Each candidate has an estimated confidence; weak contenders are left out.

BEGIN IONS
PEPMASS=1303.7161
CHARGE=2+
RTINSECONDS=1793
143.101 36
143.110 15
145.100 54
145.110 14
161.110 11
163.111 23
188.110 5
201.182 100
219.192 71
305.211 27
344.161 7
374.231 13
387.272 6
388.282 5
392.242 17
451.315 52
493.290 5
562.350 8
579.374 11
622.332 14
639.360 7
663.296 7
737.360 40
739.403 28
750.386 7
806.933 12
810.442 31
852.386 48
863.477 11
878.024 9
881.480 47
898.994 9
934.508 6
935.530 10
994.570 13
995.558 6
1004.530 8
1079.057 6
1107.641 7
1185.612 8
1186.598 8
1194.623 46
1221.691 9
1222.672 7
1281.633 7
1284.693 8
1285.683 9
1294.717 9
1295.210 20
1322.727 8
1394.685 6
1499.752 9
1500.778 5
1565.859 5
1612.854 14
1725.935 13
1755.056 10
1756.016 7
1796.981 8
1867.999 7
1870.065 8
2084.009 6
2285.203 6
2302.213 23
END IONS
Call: (itraq8)-STEDDK(itraq8)TNLIAAC(cam)QK(itraq8) (99%)
Modified residues: an iTRAQ 8-plex tag on the N-terminus, an iTRAQ 8-plex tag on K6, carbamidomethylation on C13 and an iTRAQ 8-plex tag on K15
Molecular formula: C89[13C]21H188N29[15N]3O37S
Bonds covered: 14 of 14
Source protein: Putative glutamyl-tRNA synthetase, cytoplasmic (C7M84_020511, A0A3R7P5C3)
Taxon: Penaeus vannamei
Measured neutral mass: 2605.418 Da
Peak identities:
tag ion	305.21
b1	392.24
y1	451.32
b2	493.29
y2-NH3	562.35
y2	579.37
b3	622.33
b4	737.36
y3	739.40
b8²⁺	750.39
b9²⁺	806.93
y4	810.44
b5	852.39
b10²⁺	863.48
y10²⁺	878.02
y5	881.48
b11²⁺	898.99
b12²⁺	934.51
y11²⁺	935.53
y6	994.57
y7	1107.64
y8	1221.69
b6	1284.69
parent-H2O²⁺	1294.72
parent-NH3²⁺	1295.21
y9	1322.73
b8	1499.75
b9	1612.85
b10	1725.94
y10	1755.06
b11	1796.98
b12	1868.00
y11	1870.07

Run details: Organism of origin: Penaeus vannamei. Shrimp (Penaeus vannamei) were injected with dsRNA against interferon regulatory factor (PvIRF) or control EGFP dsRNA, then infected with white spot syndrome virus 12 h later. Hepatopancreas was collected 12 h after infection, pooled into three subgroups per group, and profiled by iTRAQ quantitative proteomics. Experimental condition: material: hepatopancreas; treatment: white spot syndrome virus infection; time: 12 h post infection. Proteins were subjected to digestion with trypsin. The instrument used was Q Exactive HF.